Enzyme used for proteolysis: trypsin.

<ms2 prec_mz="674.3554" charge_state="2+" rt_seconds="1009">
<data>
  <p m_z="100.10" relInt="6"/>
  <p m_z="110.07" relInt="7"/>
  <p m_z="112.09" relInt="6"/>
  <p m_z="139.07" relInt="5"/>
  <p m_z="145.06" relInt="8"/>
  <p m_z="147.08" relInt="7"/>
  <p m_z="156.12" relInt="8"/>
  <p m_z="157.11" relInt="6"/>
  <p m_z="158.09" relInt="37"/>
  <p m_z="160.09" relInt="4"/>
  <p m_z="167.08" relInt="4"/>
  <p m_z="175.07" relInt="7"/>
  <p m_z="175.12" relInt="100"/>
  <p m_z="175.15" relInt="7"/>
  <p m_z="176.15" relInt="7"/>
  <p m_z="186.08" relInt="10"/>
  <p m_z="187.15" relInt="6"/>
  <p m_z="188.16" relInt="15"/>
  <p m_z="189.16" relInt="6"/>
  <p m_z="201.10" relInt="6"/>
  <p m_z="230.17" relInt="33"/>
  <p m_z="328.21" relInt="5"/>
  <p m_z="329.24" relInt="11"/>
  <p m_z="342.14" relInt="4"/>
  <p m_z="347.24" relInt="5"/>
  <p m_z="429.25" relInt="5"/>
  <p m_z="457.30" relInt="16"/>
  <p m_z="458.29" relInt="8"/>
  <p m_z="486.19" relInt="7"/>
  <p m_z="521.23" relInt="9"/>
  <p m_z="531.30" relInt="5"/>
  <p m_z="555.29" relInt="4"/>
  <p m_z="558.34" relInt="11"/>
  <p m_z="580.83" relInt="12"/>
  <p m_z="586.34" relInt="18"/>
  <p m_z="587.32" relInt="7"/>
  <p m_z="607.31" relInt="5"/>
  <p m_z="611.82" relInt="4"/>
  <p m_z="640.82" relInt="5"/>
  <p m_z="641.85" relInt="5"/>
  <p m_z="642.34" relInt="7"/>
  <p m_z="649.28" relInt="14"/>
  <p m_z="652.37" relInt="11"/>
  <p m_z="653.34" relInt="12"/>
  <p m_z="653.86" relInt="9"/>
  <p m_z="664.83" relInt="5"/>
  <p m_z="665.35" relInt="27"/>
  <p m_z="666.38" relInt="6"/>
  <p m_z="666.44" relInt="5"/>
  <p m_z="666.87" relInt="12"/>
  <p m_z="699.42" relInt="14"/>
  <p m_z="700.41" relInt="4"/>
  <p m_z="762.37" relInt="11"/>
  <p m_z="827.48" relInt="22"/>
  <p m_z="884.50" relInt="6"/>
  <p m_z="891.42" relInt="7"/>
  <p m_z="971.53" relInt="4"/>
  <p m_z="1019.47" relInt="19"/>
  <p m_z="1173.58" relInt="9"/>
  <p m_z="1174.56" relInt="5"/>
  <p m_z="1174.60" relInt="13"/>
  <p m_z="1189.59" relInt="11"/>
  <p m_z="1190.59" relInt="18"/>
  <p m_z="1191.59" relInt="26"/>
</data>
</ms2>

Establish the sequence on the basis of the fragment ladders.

The neutral mass is 1346.696 Da for the 2+ precursor at m/z 674.3554.

Take water plus a proton (19.018) as the start and read the y series from the C-terminus:
y1 175.12: +156.10 = R
y 521.23: +346.11 = a gap that may be C(+57.02) + W (this step gives no order)
y 649.28: +128.05 = Q
y 762.37: +113.09 = L/I
y 891.42: +129.05 = E
y 1019.47: +128.05 = Q
Subtract the last y ion from the whole peptide (MH+): 328.23 = V with the terminal +229.16

For the b series, read from the N-terminus and start from a proton (1.007):
b1 329.24: +328.23 = V with the terminal +229.16
b2 457.30: +128.06 = Q
b3 586.34: +129.04 = E
b4 699.42: +113.08 = L/I
b5 827.48: +128.06 = Q
b6 884.50: +57.02 = G
b7 971.53: +87.03 = S
b9 1173.58: +202.05 = a gap that may be D + S (this step gives no order)
From the final b ion to the whole peptide (MH+ minus water): 156.11 = R

Reading, N- to C-terminus: (+229.16)-VQELQGS(202.05 Da)R (unresolved stretches are given as masses). Any L could be I.

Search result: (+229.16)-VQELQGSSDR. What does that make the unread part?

Gap 202.05 -> SD (202.059)
Whole peptide: calculated 1346.699 Da, measured 1346.696.

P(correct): 0.99
Peak assignments:
  147.08 int(SS-CO)
  157.11 y1-H2O
  158.09 y1-NH3
  175.07 int(SS)
  175.12 y1
  186.08 int(QG)
  230.17 tag ion
  329.24 b1
  457.30 b2
  521.23 y5
  558.34 a3
  586.34 b3
  649.28 y6
  665.35 parent-H2O++
  699.42 b4
  762.37 y7
  827.48 b5
  884.50 b6
  891.42 y8
  971.53 b7
  1019.47 y9
  1173.58 b9